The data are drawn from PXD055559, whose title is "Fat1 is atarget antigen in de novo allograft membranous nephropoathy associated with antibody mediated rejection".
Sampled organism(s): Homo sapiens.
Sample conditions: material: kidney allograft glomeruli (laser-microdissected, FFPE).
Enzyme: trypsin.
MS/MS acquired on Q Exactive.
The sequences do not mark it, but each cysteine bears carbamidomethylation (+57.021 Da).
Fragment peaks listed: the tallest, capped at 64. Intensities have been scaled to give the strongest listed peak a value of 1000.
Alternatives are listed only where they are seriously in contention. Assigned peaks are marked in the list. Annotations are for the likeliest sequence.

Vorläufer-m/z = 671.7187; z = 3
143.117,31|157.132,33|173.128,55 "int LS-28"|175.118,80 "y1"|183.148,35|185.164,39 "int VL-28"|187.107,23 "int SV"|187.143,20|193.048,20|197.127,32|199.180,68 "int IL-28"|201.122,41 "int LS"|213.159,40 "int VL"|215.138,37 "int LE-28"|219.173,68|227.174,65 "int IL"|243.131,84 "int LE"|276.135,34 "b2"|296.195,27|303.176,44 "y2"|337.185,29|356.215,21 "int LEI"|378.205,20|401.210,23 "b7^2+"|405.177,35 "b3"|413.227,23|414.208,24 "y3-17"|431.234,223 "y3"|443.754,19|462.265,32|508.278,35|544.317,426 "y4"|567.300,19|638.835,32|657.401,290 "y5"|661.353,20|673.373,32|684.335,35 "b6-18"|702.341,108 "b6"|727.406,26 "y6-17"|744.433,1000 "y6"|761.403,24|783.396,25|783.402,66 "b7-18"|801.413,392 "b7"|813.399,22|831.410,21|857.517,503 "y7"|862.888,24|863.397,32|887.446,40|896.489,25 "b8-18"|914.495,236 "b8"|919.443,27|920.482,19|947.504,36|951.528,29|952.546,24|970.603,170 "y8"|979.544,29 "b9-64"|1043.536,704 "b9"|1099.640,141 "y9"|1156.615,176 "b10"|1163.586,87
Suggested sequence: M(ox)KEPLSVLEILSLIQQR
Posterior probability: 0.99
Modified residues: oxidation on M1 | Elemental formula: C89H157N23O27S | Calculated mass: 2012.1340 Da | Share of listed intensity explained: 85% | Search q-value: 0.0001 | From protein: Exocyst complex component 3-like protein 2 (EXOC3L2, Q2M3D2) | Location: 169-185 | Measured neutral mass: 2012.134 Da